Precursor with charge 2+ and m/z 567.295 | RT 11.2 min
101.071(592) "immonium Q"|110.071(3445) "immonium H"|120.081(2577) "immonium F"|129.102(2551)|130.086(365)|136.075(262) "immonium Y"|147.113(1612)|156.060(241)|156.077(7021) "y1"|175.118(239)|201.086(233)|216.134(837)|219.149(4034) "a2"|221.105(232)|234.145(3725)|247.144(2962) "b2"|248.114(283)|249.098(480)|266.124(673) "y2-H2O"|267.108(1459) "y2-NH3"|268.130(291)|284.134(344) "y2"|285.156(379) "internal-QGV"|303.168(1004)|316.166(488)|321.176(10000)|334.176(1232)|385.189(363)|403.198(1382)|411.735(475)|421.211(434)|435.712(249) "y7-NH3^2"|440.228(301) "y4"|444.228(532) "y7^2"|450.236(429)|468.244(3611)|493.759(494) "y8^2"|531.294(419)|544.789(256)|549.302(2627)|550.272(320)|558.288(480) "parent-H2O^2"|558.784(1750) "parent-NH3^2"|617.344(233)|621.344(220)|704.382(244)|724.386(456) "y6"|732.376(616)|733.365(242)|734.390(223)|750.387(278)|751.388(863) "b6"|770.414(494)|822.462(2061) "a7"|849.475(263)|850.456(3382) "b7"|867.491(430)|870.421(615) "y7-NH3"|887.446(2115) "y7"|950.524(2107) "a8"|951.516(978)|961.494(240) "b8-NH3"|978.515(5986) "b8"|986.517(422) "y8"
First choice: FVYRQGVQH, confident
PTMs: none; Molecular formula: C52H76N16O13; Matched intensity: 54%; Bonds covered: 7 of 8; Source protein: Large ribosomal subunit protein uL16 (rplP, B2UMT2); Precursor neutral mass: 1132.575 Da; Order not fixed by the main ion series: R4-Q5

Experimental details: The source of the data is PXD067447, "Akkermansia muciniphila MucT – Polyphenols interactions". Biological source: Akkermansia muciniphila ATCC BAA-835. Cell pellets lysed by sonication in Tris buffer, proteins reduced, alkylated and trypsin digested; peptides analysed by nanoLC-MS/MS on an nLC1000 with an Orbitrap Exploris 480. Protein cleavage by trypsin. Precursors were fragmented using HCD; instrument: Orbitrap Exploris 480.